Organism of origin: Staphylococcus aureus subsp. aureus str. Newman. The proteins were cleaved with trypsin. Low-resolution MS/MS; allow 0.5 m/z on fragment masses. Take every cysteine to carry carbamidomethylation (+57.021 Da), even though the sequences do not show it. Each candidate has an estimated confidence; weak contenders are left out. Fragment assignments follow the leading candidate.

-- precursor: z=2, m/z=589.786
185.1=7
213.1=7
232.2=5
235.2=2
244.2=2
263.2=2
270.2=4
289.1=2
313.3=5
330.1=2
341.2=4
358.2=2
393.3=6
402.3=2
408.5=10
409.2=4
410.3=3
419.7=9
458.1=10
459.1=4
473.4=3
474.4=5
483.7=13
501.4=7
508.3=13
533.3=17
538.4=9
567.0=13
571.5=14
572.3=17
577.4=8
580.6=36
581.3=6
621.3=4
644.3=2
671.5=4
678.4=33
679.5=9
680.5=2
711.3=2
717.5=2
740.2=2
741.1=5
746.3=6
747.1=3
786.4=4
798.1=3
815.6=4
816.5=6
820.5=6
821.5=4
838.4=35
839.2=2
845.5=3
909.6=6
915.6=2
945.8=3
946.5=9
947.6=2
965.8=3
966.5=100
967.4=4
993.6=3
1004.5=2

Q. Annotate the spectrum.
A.
393.3  y3
508.3  y4
621.3  y5
678.4  y6
838.4  y7
419.7  y7++
909.6  y8
966.5  y9
483.7  y9++
533.3  y10++
213.1  b2
270.2  b3
341.2  b4
501.4  b5
671.5  b7
786.4  b8
1004.5  b10
289.1  y2-NH3
313.3  a4
845.5  a9
580.6  parent-H2O++
679.5  y6 13C
967.4  y9 13C

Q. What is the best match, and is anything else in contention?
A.
* LVGACGLDSMR	very high, 99%

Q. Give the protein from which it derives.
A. Inositol monophosphatase family protein (NWMN_2212, A0A0H3KA34), residues 181 to 191.

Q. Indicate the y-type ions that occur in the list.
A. y3, y4, y5, y6, y7, y8, y9 and y10.